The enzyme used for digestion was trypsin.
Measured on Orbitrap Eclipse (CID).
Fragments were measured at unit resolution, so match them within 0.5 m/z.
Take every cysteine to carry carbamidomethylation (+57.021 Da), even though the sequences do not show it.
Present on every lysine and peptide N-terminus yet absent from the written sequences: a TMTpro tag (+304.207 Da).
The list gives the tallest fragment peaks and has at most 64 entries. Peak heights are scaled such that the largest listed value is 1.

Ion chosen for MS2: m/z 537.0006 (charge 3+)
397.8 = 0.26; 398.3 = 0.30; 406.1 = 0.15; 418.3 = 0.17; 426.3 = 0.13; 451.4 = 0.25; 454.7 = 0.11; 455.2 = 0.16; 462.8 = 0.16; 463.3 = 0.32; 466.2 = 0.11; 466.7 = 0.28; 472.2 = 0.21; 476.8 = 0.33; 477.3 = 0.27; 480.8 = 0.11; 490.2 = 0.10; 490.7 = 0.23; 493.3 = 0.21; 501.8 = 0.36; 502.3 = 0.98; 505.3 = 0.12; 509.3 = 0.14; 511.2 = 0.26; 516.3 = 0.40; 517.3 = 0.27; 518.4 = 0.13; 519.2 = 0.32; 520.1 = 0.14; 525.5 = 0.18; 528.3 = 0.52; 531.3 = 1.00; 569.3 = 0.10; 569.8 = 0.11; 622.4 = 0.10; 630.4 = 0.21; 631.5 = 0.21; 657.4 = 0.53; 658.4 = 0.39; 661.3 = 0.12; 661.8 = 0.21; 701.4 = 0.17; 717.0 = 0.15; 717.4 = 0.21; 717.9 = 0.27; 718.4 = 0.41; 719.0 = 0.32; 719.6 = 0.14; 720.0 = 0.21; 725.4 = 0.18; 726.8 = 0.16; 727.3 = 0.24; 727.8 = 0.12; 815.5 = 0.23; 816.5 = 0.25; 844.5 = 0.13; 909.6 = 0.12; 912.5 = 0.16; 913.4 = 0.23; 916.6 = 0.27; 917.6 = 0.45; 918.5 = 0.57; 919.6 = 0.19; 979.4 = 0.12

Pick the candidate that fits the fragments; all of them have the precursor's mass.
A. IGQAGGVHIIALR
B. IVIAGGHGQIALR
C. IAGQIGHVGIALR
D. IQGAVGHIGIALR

Result: B, IVIAGGHGQIALR. Matches among the b and y ions: 5 for A, 17 for B, 6 for C and 5 for D.

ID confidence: 0.99
What each peak is: y4 (472.2); y6 (657.4); y7^2 (397.8); y8^2 (426.3); y9^2 (454.7); y10 (979.4); y10^2 (490.2); b1 (418.3); b3 (630.4); b4 (701.4); b6 (815.5); b7^2 (476.8); b8^2 (505.3); b9^2 (569.3); b12^2 (718.4); precursor-H2O^3 (531.3)